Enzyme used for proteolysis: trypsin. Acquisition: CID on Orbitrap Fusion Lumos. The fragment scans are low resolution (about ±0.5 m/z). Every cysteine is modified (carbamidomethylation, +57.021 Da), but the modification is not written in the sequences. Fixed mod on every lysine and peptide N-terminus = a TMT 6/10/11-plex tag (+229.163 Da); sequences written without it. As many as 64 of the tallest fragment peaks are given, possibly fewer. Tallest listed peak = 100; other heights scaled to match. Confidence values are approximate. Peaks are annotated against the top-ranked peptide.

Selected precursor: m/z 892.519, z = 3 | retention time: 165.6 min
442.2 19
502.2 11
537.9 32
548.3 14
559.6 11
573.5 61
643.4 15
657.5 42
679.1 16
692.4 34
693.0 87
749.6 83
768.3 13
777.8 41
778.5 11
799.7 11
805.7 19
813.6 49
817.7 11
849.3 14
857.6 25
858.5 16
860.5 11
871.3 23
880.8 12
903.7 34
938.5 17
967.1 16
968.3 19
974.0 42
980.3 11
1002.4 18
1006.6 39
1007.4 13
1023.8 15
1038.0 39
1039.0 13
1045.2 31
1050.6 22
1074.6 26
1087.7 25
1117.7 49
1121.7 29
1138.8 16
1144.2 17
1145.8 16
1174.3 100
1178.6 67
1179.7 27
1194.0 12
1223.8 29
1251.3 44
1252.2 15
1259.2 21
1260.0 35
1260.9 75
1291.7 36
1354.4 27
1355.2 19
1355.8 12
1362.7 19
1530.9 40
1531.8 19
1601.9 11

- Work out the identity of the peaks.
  {"b2": 442.2, "y4": 502.2, "b6++": 537.9, "b7++": 573.5, "b9++": 657.5, "b10++": 693.0, "b11++": 749.6, "b12++": 778.5, "b13++": 813.6, "b15++": 938.5, "y17++": 980.3, "b16++": 1002.4, "y18++": 1023.8, "b17++": 1038.0, "y9": 1050.6, "b6 or y19++": 1074.6, "b18++": 1087.7, "y20++": 1117.7, "y10": 1121.7, "b19++": 1144.2, "b7": 1145.8, "y21++": 1174.3, "y11": 1178.6, "y11 13C": 1179.7, "b20++": 1194.0, "b21++": 1251.3, "y12": 1291.7, "y13": 1362.7, "y15": 1530.9, "y15 13C": 1531.8, "y16": 1601.9}

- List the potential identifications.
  {"VISTSKAPAAIGAYSQAVLVDR": "firm, 99%"}